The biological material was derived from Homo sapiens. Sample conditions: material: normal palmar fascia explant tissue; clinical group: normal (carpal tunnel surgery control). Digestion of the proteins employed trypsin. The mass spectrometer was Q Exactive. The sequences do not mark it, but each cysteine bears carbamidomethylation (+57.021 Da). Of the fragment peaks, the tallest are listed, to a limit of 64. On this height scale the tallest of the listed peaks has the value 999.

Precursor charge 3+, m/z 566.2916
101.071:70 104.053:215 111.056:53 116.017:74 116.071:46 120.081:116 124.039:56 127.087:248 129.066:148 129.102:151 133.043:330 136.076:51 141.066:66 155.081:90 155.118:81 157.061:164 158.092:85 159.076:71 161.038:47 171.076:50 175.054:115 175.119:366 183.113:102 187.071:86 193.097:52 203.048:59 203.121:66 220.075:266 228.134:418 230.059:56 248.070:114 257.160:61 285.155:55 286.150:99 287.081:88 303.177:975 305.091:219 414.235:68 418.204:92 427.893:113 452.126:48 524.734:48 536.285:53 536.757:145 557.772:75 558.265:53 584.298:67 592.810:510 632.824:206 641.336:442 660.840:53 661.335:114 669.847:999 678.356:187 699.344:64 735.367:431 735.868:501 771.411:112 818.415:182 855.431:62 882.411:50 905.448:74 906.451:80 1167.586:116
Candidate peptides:
1. AGVMGPP[+15.9949]GSRGASGPAGVR (confidence 90%)
Modified residues: oxidation on P7; Elemental formula: C69H117N25O23S; Calculated monoisotopic mass: 1695.8475 Da; Intensity explained: 54%; Species: Homo sapiens; Order not shown by the fragments: A1-G2, G8-R10, G11-V18
Labelled peaks: 101.071 [a2] | 104.053 [M immonium] | 111.056 [b2-H2O] | 127.087 [int(GP-CO)] | 129.066 [b2] | 141.066 [int(AS-H2O)] | 155.081 [int(GP)] | 158.092 [y1-NH3] | 159.076 [int(AS)] | 171.076 [int(P[+15.9949]G)] | 175.119 [y1] | 228.134 [b3] | 257.160 [y2-NH3] | 536.285 [y12++] | 584.298 [y13-NH3++] | 592.810 [y13++] | 632.824 [y14-NH3++] | 641.336 [y14++] | 660.840 [y15-H2O++] | 661.335 [y15-NH3++] | 669.847 [y15++] | 735.367 [y16++] | 735.868 [y16++ M+1] | 771.411 [y9] | 1167.586 [y13-NH3]